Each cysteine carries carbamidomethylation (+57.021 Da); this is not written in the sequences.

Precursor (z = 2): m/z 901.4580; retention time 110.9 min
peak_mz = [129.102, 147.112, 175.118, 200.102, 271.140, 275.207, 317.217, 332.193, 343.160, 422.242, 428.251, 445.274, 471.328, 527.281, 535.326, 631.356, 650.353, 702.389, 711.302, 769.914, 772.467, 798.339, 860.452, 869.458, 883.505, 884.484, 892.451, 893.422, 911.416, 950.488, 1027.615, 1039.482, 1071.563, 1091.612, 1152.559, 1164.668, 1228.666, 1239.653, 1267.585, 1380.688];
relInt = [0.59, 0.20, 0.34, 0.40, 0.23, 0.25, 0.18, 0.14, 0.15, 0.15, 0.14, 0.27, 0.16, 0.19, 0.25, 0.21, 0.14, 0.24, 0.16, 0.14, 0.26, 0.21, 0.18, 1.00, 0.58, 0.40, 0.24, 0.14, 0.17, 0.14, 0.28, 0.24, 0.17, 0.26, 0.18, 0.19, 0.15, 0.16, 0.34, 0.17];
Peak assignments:
m/z 147.112: y1
m/z 275.207: y2
m/z 422.242: y3
m/z 535.326: y4
m/z 650.353: y5
m/z 1091.612: y9
m/z 1228.666: y10
m/z 200.102: b2
m/z 711.302: b7
m/z 798.339: b8
m/z 911.416: b9
m/z 1039.482: b10
m/z 1152.559: b11
m/z 1267.585: b12
m/z 1380.688: b13
m/z 129.102: y1-H2O
m/z 471.328: y4-CH4SO
m/z 1027.615: y9-CH4SO
m/z 1164.668: y10-CH4SO
m/z 869.458: precursor-CH4SO²⁺
m/z 892.451: precursor-H2O²⁺
Sequence: AQSDATHSIQIDLM[Oxidation]KK
Assignment confidence: 0.99
Modifications: oxidation on M14
Elemental formula: C75H128N22O27S
Monoisotopic mass: 1800.9040 Da
Precursor error: -1.4 ppm
Backbone bonds with an ion: 11 of 15
Protein match: Apolipoprotein Bb, tandem duplicate 1 isoform X1 (apobb.1, A0A8M2B7H0)
Position in protein: 1047-1062
Organism: Danio rerio
Measured neutral mass: 1800.901 Da
Residues whose order the peaks leave open: A1-Q2, S3-T6

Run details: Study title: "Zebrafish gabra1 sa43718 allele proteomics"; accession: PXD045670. organism=Danio rerio. The sample: material: whole brain homogenate. Protease used: trypsin. Acquisition was done on Q Exactive.